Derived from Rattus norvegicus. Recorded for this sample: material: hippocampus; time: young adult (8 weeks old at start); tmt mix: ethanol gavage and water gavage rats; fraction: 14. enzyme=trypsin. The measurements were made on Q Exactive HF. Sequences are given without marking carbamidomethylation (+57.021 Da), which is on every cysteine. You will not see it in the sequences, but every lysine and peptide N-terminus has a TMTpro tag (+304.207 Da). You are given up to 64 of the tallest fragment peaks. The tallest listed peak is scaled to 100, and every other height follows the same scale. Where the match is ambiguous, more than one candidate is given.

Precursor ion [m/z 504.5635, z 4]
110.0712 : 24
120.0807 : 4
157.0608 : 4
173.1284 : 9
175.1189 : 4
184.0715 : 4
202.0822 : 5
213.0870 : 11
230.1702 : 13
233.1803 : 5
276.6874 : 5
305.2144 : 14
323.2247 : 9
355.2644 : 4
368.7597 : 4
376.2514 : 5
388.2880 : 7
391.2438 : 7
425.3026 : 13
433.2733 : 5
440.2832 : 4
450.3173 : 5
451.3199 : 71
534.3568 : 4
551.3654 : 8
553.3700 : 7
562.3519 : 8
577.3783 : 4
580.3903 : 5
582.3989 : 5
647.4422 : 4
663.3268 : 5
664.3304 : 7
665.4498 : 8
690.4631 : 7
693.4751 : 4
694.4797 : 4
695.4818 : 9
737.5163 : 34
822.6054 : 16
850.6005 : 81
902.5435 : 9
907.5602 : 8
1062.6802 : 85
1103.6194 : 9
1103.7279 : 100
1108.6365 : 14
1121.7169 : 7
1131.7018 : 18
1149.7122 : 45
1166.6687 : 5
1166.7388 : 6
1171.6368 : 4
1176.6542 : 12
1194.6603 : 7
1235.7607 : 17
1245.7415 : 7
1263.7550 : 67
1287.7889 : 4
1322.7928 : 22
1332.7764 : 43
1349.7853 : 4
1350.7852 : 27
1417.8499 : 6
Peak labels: 184.07 -> internal SN-H2O, 202.08 -> internal SN, 213.09 -> internal PD, 276.69 -> y(2)++, 305.21 -> tag ion, 451.32 -> y(1)+, 534.36 -> y(2)-H2O+, 647.44 -> y(3)-H2O+, 665.45 -> y(3)+, 737.52 -> b(1)+, 822.61 -> a(2)+, 850.60 -> b(2)+, 1062.68 -> b(4)+, 1121.72 -> a(5)+, 1131.70 -> b(5)-H2O+, 1149.71 -> b(5)+, 1235.76 -> a(6)+, 1245.74 -> b(6)-H2O+, 1263.76 -> b(6)+, 1322.79 -> a(7)+, 1332.78 -> b(7)-H2O+, 1350.79 -> b(7)+
Candidates, best first:
* KLPDSNSLTK (near certain)
Mods: only the fixed ones; Explained intensity: 60%; Order not shown by the fragments: P3-D4